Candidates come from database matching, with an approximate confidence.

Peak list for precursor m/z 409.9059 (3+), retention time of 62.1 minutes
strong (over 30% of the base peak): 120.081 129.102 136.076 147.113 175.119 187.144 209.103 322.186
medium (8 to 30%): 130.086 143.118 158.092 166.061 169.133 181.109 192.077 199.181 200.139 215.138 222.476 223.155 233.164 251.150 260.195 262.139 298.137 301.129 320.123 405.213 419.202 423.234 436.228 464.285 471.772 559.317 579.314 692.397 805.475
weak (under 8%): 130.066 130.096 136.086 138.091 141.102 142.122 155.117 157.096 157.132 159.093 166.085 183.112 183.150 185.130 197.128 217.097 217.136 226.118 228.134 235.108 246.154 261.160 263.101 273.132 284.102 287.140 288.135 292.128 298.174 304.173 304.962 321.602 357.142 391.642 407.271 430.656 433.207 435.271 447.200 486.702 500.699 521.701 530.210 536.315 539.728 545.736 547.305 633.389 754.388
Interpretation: TLAHLIN[+0.9840]GFIK - confident, 99%
Modifications: deamidation on N7; Theoretical neutral mass: 1226.7023 Da; Error: -5.2 ppm; Matched intensity: 50%; Bond coverage: 8 of 10; Organism: Mus musculus; Neutral mass: 1226.696 Da; Order not shown by the fragments: T1-L2, G8-F9
Assigned peaks: 120.08 is immonium F | 187.14 is a2 | 322.19 is internal-LAH | 147.11 is y1 | 129.10 is y1-H2O | 130.09 is y1-NH3 | 579.31 is y5 | 320.12 is internal-N[+0.9840]GF | 260.20 is y2 | 805.48 is y7 | 692.40 is y6 | 464.29 is y4 | 471.77 is y8^2 | 215.14 is b2 | 423.23 is b4 | 435.27 is internal-LAHL | 433.21 is internal-IN[+0.9840]GF | 197.13 is b2-H2O | 536.32 is b5

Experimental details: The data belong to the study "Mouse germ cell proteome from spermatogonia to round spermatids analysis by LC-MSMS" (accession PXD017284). Species sampled: Mus musculus. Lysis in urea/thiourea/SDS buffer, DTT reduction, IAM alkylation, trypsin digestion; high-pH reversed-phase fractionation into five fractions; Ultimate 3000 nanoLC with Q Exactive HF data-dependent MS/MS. Sample conditions: material: male germ cells; fraction: fraction 4. The peptides result from digestion with trypsin. Instrument = Q Exactive HF; fragmentation = HCD.